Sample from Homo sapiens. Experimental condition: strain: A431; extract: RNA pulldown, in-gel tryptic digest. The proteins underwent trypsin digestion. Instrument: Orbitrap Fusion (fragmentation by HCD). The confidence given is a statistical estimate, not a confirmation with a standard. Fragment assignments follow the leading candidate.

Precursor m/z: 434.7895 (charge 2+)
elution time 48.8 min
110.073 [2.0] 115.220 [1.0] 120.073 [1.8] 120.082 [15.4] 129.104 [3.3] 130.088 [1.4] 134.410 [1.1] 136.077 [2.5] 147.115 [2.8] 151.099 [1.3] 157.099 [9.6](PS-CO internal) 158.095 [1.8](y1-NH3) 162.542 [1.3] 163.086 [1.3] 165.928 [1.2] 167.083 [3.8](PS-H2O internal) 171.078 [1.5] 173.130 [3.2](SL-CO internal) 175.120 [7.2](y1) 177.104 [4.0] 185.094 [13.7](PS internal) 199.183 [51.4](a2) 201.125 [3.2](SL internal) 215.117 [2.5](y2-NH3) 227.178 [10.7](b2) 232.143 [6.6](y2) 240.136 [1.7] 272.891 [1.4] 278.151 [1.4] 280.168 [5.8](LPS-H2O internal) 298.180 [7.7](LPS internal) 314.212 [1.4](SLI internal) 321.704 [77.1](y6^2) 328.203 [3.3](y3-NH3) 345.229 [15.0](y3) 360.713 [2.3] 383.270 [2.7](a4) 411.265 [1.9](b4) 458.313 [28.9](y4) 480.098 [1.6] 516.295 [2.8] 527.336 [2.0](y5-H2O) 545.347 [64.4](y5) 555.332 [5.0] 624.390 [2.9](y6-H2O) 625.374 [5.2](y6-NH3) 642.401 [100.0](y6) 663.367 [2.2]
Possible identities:
1) LLPSLIGR: 99%
Mods: none
Chemical formula: C40H73N11O10
Precursor mass error: +11.8 ppm
Taxon: Homo sapiens